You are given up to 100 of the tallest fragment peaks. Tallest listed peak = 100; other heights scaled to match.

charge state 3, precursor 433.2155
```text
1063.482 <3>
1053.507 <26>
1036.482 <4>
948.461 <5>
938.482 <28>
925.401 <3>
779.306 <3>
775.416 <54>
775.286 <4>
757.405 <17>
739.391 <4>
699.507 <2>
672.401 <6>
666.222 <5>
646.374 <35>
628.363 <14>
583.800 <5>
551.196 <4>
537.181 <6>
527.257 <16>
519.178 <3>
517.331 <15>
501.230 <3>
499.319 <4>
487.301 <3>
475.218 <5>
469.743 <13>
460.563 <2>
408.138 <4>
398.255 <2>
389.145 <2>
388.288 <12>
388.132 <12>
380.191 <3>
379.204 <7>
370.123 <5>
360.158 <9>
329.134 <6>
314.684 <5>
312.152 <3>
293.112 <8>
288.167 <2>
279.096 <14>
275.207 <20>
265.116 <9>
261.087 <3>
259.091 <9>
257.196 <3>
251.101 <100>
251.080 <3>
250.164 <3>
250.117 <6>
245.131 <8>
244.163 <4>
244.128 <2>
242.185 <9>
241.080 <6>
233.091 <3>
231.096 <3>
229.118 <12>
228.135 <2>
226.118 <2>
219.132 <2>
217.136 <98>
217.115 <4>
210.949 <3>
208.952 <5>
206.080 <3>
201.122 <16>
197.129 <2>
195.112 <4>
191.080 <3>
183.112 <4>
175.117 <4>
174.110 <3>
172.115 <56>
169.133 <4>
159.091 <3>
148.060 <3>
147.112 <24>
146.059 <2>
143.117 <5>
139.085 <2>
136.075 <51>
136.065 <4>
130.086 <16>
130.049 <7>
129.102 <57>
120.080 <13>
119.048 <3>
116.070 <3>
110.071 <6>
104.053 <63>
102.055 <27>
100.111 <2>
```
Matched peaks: 147.112 is y1 +K; 275.207 is y2 +K; 388.288 is y3 +L; 517.331 is y4 +E; 646.374 is y5 +E; 775.416 is y6 +E; 938.482 is y7 +Y; 469.743 is y7++; 1053.507 is y8 +N[Deamidated]; 527.257 is y8++; 583.800 is y9++ +I; 245.131 is b2 +MI; 360.158 is b3 +N[Deamidated]; 129.102 is y1-H2O; 130.086 is y1-NH3; 257.196 is y2-H2O; 499.319 is y4-H2O; 250.164 is y4-H2O++; 628.363 is y5-H2O; 314.684 is y5-H2O++; 757.405 is y6-H2O; 379.204 is y6-H2O++; 1036.482 is y8-NH3; 217.136 is a2; 201.122 is IN[Deamidated]-CO internal; 229.118 is IN[Deamidated] internal; 231.096 is EE-CO internal; 241.080 is EE-H2O internal; 242.185 is LK internal; 251.101 is N[Deamidated]Y-CO internal; 259.091 is EE internal; 265.116 is YE-CO internal; 279.096 is N[Deamidated]Y internal; 293.112 is YE internal; 370.123 is EEE-H2O internal; 388.132 is EEE internal; 408.138 is N[Deamidated]YE internal; 537.181 is N[Deamidated]YEE internal; 551.196 is YEEE internal; 102.055 is imm. E; 104.053 is imm. M; 136.075 is imm. Y
Possible peptides:
  MIN[Deamidated]YEEELKK: confident
Modified residues: deamidation on N3 | Elemental formula: C57H92N12O20S | Error: -1.9 ppm | Share of listed intensity explained: 77% | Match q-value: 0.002 | Source protein: Uncharacterized protein (BLCOC_09320, A0ABZ0U5V3) | Neutral mass: 1296.625 Da | Stretches of unproven order: none

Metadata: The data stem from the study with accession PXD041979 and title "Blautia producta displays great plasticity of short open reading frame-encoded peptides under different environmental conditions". The sample analysed here came from Blautia producta ATCC 27340 = DSM 2950. Sample conditions: strain: DSM 2950; genome: CP039126; material: cells; time: exponential phase; medium: YCFA; extract: low-molecular-weight fraction, basic depletion (ACN/TEAB). Proteins were cut into peptides with trypsin. Fragmentation technique: HCD.